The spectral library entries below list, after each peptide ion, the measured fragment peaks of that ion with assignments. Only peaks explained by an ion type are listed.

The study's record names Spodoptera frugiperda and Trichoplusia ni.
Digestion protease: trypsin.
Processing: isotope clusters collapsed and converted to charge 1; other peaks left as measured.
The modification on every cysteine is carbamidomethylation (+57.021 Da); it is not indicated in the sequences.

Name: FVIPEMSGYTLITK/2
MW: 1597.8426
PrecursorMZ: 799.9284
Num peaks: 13
120.081 128 Imm-F
129.102 46 y1-H2O
147.113 36 y1
199.108 42 internal PE-CO
219.150 429 a2
227.102 178 internal PE
247.144 544 b2
248.161 52 y2
575.387 42 y5
882.491 128 y8
1013.534 235 y9
1142.567 180 y10
1239.632 999 y11
ID confidence: 99%

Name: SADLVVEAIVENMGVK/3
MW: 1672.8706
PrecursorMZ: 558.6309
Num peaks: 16
131.081 119 a2
147.113 66 y1
159.076 63 b2
229.119 105 internal DL
274.104 108 b3
303.202 97 y3
328.186 70 internal DLV
387.188 228 b4
468.248 80 b5-H2O
486.257 86 b5
548.289 95 y5
585.323 87 b6
677.332 453 y6
776.396 999 y7
889.480 110 y8
960.526 86 y9
ID confidence: 99%

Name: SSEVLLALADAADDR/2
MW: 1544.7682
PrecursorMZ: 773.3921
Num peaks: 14
175.119 184 y1
286.104 226 b3-H2O
290.145 313 y2
304.115 307 b3
316.154 63 internal SEV
403.185 230 b4
516.269 56 b5
547.249 313 y5
662.277 100 y6
733.309 382 y7
846.399 480 y8
917.435 999 y9
1030.520 959 y10
1143.604 461 y11
ID confidence: 99%

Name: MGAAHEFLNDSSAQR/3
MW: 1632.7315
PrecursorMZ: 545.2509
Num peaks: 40
120.081 111 Imm-F
175.119 196 y1
189.069 95 b2
209.103 67 internal AH
230.077 73 internal ND
260.105 45 b3
267.109 59 internal HE
286.153 89 y2-NH3
299.126 58 b6^2+
303.179 115 y2
337.162 119 internal GAAH
338.148 55 internal AHE
374.215 340 y3
409.183 53 internal AAHE
461.247 789 y4
468.204 96 b5
548.279 999 y5
597.245 239 b6
645.290 108 y6-H2O
652.309 145 y11^2+
663.307 827 y6
716.322 374 a7
742.852 65 y14-H2O^2+
744.313 711 b7
759.339 51 y7-H2O
760.323 231 y7-NH3
777.350 856 y7
829.405 304 a8
857.398 461 b8
873.414 156 y8-NH3
890.436 229 y8
971.439 79 b9
1020.478 207 y9-NH3
1037.501 312 y9
1086.478 56 b10
1148.528 145 y10-H2O
1166.546 319 y10
1286.580 106 y11-NH3
1485.675 460 y14-NH3
1502.699 685 y14
ID confidence: 99%

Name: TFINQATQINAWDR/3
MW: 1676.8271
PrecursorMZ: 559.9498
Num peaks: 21
120.081 150 Imm-F
175.119 185 y1
200.139 215 internal IN-CO
221.128 523 a2
228.135 142 internal IN
230.114 33 internal TQ
243.108 71 internal NQ
249.124 310 b2
442.722 49 y7-H2O^2+
476.224 238 y3
547.263 386 y4
604.307 116 b5
644.283 101 y5-NH3
658.326 38 b6-NH3
661.307 999 y5
774.392 537 y6
885.430 137 y7-NH3
887.436 42 b8-NH3
902.453 292 y7
1003.497 193 y8
1074.537 50 y9
ID confidence: 99%